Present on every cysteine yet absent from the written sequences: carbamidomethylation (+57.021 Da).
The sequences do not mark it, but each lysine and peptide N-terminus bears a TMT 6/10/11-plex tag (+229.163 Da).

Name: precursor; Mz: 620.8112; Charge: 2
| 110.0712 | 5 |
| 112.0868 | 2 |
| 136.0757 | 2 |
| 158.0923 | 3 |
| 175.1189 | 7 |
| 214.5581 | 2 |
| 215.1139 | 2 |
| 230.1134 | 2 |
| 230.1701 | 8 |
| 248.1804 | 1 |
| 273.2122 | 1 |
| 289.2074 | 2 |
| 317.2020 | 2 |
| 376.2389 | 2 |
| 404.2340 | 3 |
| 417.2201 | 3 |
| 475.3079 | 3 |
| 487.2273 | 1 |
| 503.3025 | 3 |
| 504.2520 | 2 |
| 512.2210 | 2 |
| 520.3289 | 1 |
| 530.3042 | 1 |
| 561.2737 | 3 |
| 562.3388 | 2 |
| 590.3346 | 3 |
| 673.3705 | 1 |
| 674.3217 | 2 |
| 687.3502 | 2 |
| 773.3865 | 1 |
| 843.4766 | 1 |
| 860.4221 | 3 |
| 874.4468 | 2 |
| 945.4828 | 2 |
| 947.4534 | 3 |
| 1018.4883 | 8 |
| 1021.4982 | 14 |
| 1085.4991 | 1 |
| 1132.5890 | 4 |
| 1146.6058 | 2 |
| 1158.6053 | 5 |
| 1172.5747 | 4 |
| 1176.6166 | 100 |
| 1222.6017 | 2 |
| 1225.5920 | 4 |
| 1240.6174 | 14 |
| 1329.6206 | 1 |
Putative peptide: SSVSM[+15.9949]SGGAGR
Chance of being right: 90%
Modifications: oxidation on M5; Formula: C45[13C]4H86N15[15N]O19S; Calculated monoisotopic mass: 1239.6080 Da; Share of listed intensity explained: 30%; Backbone bonds with an ion: 7 of 10; Protein match: Keratin, type II cytoskeletal 4 (KRT4, P19013); Residues: 31-41; Order not shown by the fragments: G7-G10
Peaks accounted for:
* 1240.62 = parent+
* 230.17 = intact tag
* 175.12 = y(1)+
* 475.31 = a(3)+
* 158.09 = y(1)-NH3+
* 417.22 = y(5)+
* 503.30 = b(3)+
* 860.42 = y(10)-CH4SO+
* 404.23 = b(2)+
* 590.33 = b(4)+
* 562.34 = a(4)+
* 874.45 = b(8)-CH4SO+
* 215.11 = y(2)-NH3+
* 317.20 = b(1)+
* 674.32 = y(8)-CH4SO+
* 504.25 = y(6)+
* 289.21 = a(1)+
* 112.09 = imm. R-NH3
* 376.24 = a(2)+
* 945.48 = b(9)-CH4SO+
* 773.39 = y(9)-CH4SO+
* 673.37 = b(5)-CH4SO+
* 487.23 = y(6)-NH3+

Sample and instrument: Sample source (organism): Homo sapiens. Enzyme: trypsin. The mass spectrometer was Q Exactive HF-X. Fragment m/z values are singly charged equivalents where a charge could be assigned, and as recorded otherwise.